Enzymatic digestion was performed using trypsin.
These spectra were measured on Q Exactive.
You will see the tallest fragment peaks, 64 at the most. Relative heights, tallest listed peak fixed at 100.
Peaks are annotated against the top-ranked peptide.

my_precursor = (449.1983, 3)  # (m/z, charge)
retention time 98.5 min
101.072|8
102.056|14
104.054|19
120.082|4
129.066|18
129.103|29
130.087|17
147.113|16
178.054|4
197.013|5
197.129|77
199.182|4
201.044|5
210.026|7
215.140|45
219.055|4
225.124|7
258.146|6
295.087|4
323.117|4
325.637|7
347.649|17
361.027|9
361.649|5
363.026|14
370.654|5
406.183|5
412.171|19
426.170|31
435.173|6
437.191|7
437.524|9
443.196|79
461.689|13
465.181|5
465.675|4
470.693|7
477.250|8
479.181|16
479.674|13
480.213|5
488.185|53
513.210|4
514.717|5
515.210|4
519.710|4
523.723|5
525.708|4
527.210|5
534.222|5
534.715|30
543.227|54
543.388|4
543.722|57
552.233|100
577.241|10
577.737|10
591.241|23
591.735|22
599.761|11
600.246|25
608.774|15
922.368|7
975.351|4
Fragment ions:
* 147.113 = y1 +K
* 477.250 = y4 +AMQ
* 523.723 = y9++
* 552.233 = y10++ +G
* 608.774 = y11++ +I
* 406.183 = y11+++
* 129.103 = y1-H2O
* 130.087 = y1-NH3
* 258.146 = y2-NH3
* 514.717 = y9-H2O++
* 515.210 = y9-NH3++
* 543.227 = y10-H2O++
* 543.722 = y10-NH3++
* 225.124 = b2-H2O
* 922.368 = b9-H2O
* 102.056 = a1
* 215.140 = a2
* 443.196 = precursor-H2O+++
* 101.072 = imm Q
* 104.054 = imm M
ID: EIGSMIAEAMQK with a calcium ion in place of two protons (+37.947 Da) (unlocalised) (possible)
Neutral mass: 1344.573 Da